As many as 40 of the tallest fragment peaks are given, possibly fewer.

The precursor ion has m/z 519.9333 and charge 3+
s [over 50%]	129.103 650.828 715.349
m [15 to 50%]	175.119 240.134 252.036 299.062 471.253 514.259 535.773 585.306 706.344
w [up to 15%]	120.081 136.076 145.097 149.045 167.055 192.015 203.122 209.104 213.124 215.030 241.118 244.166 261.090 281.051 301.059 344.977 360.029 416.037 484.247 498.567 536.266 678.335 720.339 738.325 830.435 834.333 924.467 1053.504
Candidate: KEMVEFVSNYRR
Probability: 99%
Share of listed intensity explained: 57%; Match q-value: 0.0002; Source protein: Photosystem II 11 kDa protein (PSB, D8LJ72); Species: Ectocarpus siliculosus; Neutral mass: 1556.778 Da; Order taken from the database: F6-R11
Annotated peaks:
120.081,imm. F
136.076,imm. Y
175.119,y1
240.134,b2-H2O
241.118,b2-NH3
261.090,int. EM
471.253,y7++
514.259,prec-NH3+++
535.773,y8++
585.306,y9++
650.828,y10++
678.335,y5-NH3
706.344,y11-H2O++
715.349,y11++
924.467,y7-NH3
1053.504,y8-NH3

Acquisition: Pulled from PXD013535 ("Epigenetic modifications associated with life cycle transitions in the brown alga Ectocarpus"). Species sampled: Ectocarpus siliculosus. Protease used: trypsin. The measurements used Q Exactive HF-X as the mass spectrometer and HCD for fragmentation.